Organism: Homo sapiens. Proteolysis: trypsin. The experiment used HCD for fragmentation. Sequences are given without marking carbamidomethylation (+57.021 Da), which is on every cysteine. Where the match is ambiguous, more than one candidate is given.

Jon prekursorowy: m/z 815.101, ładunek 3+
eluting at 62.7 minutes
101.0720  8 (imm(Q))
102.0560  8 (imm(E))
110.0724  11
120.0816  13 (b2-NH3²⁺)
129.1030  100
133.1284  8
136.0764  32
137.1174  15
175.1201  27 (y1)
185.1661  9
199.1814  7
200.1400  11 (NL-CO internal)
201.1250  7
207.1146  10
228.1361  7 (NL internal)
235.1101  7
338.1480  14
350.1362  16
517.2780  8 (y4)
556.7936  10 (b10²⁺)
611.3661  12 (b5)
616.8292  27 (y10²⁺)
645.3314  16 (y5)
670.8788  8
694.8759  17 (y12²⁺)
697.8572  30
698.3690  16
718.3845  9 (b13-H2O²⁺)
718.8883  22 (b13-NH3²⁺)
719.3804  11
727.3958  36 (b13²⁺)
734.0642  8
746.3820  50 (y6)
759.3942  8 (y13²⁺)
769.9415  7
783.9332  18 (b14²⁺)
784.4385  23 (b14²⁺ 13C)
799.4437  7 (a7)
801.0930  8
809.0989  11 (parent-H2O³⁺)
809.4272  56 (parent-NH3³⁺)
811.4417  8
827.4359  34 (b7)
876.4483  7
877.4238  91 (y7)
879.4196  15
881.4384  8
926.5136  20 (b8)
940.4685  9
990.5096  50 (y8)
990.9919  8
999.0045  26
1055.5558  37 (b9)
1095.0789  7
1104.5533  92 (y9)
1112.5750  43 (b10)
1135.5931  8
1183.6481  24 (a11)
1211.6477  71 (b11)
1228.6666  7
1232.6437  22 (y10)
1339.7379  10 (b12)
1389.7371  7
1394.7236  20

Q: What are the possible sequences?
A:
1. VRNLQSEVEGVKNIMTQNVER | 0.99

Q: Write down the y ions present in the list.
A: y1, y4, y5, y6, y7, y8, y9, y10, y12 and y13.

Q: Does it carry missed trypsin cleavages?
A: Missed after R2 and K12; count 2.

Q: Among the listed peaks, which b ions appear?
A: b5, b7, b8, b9, b10, b11, b12, b13 and b14.